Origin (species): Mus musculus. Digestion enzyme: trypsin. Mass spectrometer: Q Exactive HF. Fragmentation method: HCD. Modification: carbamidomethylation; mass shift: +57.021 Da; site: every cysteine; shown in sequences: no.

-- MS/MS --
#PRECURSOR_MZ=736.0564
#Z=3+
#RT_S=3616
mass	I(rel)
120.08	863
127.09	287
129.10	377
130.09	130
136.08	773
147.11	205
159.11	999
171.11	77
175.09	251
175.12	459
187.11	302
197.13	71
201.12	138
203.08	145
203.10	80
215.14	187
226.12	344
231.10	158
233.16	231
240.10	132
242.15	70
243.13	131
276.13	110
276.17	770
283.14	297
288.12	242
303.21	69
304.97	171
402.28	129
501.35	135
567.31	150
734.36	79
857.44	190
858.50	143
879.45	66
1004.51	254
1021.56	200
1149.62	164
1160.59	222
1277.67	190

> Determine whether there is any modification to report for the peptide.
Negative.

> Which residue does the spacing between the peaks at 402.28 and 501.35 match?
The peaks are 99.07 apart, matching valine (V) with residue mass 99.07.

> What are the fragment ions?
y1 at 175.12, y2 at 303.21, y3 at 402.28, y4 at 501.35, y7 at 858.50, y8 at 1021.56, y9 at 1149.62, y10 at 1277.67, b2 at 187.11, a2 at 159.11, int TEG at 288.12, imm(Y) at 136.08

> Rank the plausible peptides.
SVTEGLLTQQQYEEVVVKR
Certainty: 99%
Could also be: nothing close